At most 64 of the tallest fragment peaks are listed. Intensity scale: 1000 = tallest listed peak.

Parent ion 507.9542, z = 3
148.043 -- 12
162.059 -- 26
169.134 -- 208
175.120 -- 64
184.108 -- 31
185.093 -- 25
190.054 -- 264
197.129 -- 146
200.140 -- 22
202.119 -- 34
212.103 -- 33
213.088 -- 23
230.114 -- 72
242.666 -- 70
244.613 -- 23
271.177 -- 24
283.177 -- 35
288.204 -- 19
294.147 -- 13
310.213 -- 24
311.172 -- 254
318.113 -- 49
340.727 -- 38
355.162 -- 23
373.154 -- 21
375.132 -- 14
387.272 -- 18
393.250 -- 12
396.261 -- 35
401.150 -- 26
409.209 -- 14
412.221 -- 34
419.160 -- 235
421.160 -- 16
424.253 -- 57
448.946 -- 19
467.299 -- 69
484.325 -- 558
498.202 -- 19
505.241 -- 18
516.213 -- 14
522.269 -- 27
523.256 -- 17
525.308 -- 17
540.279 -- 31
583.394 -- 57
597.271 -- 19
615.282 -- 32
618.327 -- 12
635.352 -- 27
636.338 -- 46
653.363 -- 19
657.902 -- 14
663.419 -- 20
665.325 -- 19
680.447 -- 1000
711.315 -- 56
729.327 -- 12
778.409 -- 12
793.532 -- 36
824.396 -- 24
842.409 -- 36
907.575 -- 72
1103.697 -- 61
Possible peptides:
* (ac)-M(ox)QTPVNIPVPVLR - 99%
PTMs: acetylation on the N-terminus and oxidation on M1; Molecular formula: C68H116N18O19S; Calculated monoisotopic mass: 1520.8385 Da; Intensity explained: 88%; Protein: Gem-associated protein 7 (GEMIN7, Q9H840); Location: 1-13
Peak annotations:
mz,ion
680.447,y6
484.325,y4
190.054,b1
311.172,int PVN
419.160,b3
169.134,int PV-CO
197.129,int PV
907.575,y8
230.114,int QT
242.666,y4(2+)
467.299,y4-NH3
175.120,y1
1103.697,y10
424.253,int PVNI
583.394,y5
711.315,b6-H2O
318.113,b2
340.727,y6(2+)
793.532,y7
842.409,b7
202.119,int QT-CO
412.221,int TPVN
212.103,int QT-H2O
615.282,b5
162.059,a1
401.150,b3-H2O
310.213,int IPV
824.396,b7-H2O
271.177,y2-NH3
355.162,b3-CH4SO
663.419,y6-NH3
597.271,b5-H2O
498.202,b4-H2O
288.204,y2
665.325,b6-CH4SO
387.272,y3
657.902,y12-H2O(2+)
516.213,b4
393.250,int PVPV
729.327,b6
778.409,b7-CH4SO

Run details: The sample was prepared from Homo sapiens. Cleaved with trypsin. The experiment used HCD for fragmentation.